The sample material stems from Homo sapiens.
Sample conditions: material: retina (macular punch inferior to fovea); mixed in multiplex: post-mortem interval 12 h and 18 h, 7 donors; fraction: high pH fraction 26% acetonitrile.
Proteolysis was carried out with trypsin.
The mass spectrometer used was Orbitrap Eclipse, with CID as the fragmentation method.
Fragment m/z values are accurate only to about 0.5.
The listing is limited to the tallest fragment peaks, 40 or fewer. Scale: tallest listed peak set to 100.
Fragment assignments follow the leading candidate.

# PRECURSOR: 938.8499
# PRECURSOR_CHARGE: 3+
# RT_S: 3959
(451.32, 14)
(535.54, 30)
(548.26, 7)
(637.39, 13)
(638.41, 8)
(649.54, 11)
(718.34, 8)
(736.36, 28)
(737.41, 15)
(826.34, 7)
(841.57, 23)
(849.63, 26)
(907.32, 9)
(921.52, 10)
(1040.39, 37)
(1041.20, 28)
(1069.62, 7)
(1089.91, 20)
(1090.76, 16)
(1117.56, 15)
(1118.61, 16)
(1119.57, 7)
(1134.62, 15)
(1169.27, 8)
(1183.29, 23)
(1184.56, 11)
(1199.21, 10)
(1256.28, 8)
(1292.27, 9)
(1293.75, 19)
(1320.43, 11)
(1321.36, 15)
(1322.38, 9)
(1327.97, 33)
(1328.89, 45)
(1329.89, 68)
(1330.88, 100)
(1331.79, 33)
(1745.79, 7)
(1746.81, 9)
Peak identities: 451.32 -> y(1), 535.54 -> y(3) 2+, 548.26 -> b(2), 637.39 -> y(2), 649.54 -> y(5) 2+, 718.34 -> b(4)-H2O, 736.36 -> b(4), 737.41 -> b(4) isotope, 1040.39 -> y(12) 2+, 1069.62 -> y(3), 1089.91 -> b(14) 2+, 1134.62 -> y(14) 2+, 1184.56 -> y(4), 1745.79 -> b(13), 1746.81 -> b(13) isotope
Assignment: (tmtpro)-NESTPPSEELELDK(tmtpro)WK(tmtpro) - 99%
Modifications: a TMTpro tag on the N-terminus, a TMTpro tag on K14 and a TMTpro tag on K16
Formula: C107[13C]21H203N23[15N]6O40
Mass error: +0.4 ppm
Bonds covered: 7 of 15
Protein: tRNA methyltransferase 10 homolog C (TRMT10C, Q7L0Y3)
Protein positions: 52-67
Protein's organism: Homo sapiens